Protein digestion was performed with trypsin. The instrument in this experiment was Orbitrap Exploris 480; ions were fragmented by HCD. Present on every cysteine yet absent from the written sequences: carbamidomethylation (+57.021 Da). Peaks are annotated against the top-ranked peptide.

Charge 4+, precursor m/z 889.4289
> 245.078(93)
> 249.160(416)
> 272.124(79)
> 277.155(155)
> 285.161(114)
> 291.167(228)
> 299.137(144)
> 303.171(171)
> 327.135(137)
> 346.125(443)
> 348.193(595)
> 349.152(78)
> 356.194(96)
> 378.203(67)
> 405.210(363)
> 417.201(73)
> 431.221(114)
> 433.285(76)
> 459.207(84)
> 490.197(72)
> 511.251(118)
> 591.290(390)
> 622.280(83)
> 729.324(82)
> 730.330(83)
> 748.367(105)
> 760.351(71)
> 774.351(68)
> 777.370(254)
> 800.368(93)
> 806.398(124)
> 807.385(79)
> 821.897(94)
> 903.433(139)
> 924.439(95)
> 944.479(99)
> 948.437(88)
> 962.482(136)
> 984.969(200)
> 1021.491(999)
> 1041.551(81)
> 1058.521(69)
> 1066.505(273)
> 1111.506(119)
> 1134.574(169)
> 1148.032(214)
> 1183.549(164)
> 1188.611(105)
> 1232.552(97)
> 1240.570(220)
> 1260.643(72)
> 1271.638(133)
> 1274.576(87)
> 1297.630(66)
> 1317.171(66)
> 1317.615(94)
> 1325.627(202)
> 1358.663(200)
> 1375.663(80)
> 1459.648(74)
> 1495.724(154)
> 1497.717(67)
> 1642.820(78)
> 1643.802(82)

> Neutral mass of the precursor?
It comes to 3553.686 Da, via (m/z − 1.00728) × 4.

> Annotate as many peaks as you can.
291.167 → y3
405.210 → y4
591.290 → y5
777.370 → y6
924.439 → y7
1021.491 → y8
511.251 → y8++
1134.574 → y9
1271.638 → y10
1358.663 → y11
1495.724 → y12
748.367 → y12++
821.897 → y13++
903.433 → y14++
984.969 → y15++
1066.505 → y16++
1148.032 → y17++
1183.549 → y18++
1240.570 → y19++
1325.627 → y21++
348.193 → b3
806.398 → b7
962.482 → b9
1260.643 → b12
760.351 → y6-NH3
944.479 → b9-H2O
245.078 → ED internal
249.160 → YL-CO internal
272.124 → DVG internal
277.155 → YL internal
299.137 → YY-CO internal
327.135 → YY internal
346.125 → TED internal
349.152 → NAY internal
356.194 → GLNA internal
378.203 → YLT internal
459.207 → LTED internal
490.197 → YYY internal

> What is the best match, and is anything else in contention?
IAYLTEDVGLNAYYYYFHSHLPFWWNSGK
Assignment confidence: 0.99

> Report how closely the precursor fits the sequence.
By calculation the m/z is 889.4266, which means an error of +2.6 ppm.

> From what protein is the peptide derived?
Arylphorin (100862800, G9I6Y1), residues 222 to 250 (not unique: other genes encoding it, 1).

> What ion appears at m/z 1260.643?
Ion: b12. m/z: 1260.643. Corresponds to the first 12 residues (IAYLTEDVGLNA), charge 1+.